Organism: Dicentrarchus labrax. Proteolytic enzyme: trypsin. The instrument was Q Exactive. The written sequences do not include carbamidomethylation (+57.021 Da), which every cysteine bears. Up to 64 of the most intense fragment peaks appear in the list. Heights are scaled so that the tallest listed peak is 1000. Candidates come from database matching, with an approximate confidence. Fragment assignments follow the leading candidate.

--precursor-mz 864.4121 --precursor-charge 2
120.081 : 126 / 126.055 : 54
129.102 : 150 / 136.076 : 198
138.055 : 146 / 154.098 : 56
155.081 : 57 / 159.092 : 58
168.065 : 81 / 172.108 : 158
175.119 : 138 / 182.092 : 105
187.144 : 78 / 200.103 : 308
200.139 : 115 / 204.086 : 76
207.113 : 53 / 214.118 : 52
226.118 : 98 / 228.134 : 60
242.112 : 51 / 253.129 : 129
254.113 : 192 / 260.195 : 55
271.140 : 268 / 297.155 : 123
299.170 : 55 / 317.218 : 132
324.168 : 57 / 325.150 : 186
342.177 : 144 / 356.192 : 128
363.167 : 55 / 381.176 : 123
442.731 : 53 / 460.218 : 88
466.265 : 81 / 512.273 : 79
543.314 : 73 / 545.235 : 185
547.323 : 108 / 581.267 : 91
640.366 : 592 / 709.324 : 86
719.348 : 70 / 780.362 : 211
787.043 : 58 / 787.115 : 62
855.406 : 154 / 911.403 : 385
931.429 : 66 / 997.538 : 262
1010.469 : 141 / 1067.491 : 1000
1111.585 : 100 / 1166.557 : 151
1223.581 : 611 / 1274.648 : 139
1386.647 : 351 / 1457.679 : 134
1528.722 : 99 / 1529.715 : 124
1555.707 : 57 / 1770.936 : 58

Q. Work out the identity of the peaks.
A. 175.119: y(1) +R, 581.267: y(5), 709.324: y(6) +Q, 780.362: y(7) +A, 911.403: y(8) +M, 1010.469: y(9) +V, 1067.491: y(10) +G, 1166.557: y(11) +V, 1223.581: y(12) +G, 1386.647: y(13) +Y, 1457.679: y(14) +A, 1528.722: y(15) +A, 200.103: b(2) +QA, 271.140: b(3) +A, 342.177: b(4) +A, 182.092: b(2)-H2O, 253.129: b(3)-H2O, 254.113: b(3)-NH3, 324.168: b(4)-H2O, 325.150: b(4)-NH3, 545.235: b(6)-NH3, 931.429: b(10)-NH3, 172.108: a(2), 855.406: p-H2O²⁺, 214.118: int(AAA), 363.167: int(AQY), 136.076: immonium Y, 1529.715: y(15) 13C

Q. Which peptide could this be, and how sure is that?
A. QAAAYGVGVMAQYGGER
Match confidence: secure

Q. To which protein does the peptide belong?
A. Importin-5 (kpnb3, A0A8C4IUE8), residues 919 to 935.

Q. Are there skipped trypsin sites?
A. It has none.

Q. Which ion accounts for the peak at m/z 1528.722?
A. For m/z 1528.722, the assignment is y(15): the last 15 residues (AAYGVGVMAQYGGER), charge 1+.